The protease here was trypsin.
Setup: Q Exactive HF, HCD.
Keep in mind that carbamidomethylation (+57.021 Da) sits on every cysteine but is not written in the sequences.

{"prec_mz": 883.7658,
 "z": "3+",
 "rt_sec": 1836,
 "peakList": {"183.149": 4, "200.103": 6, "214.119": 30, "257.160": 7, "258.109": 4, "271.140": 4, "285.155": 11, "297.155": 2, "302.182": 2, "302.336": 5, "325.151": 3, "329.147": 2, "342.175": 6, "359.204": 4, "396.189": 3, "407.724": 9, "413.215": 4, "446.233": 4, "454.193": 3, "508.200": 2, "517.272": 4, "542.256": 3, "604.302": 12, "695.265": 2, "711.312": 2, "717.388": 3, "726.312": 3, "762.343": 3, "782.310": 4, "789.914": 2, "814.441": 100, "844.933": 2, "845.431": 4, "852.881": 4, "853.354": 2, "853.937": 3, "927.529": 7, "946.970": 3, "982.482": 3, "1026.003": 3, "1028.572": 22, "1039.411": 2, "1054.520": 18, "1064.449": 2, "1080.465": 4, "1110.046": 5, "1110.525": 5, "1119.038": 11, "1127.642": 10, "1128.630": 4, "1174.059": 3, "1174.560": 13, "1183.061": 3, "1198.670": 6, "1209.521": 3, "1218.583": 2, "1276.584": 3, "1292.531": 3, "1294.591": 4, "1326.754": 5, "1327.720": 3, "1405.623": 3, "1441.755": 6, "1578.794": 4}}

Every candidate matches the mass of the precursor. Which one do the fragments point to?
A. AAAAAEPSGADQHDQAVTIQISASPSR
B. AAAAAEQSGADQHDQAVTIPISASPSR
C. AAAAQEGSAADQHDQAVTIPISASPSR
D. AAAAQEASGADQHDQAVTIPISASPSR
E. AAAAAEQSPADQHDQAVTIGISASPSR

Option C.

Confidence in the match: 99%
Annotation:
y3	359.20
y4	446.23
y5	517.27
y6	604.30
y7	717.39
y8	814.44
y8 2+	407.72
y9	927.53
y10	1028.57
y11	1127.64
y12	1198.67
y13	1326.75
y14	1441.76
y15	1578.79
y15 2+	789.91
y16 2+	853.94
y18 2+	946.97
y19 2+	982.48
y20 2+	1026.00
y21 2+	1054.52
y22 2+	1119.04
y23 2+	1183.06
y24 2+	1218.58
b3	214.12
b4	285.16
b5	413.22
b6	542.26
b15 2+	726.31
y3-NH3	342.18
y16-H2O 2+	844.93
y16-NH3 2+	845.43
y22-H2O 2+	1110.05
y22-NH3 2+	1110.53
y23-H2O 2+	1174.06
y23-NH3 2+	1174.56
b5-NH3	396.19
b18-H2O 2+	852.88
a4	257.16
internal AQ	200.10
internal QE	258.11
internal AAQ	271.14
internal AQE	329.15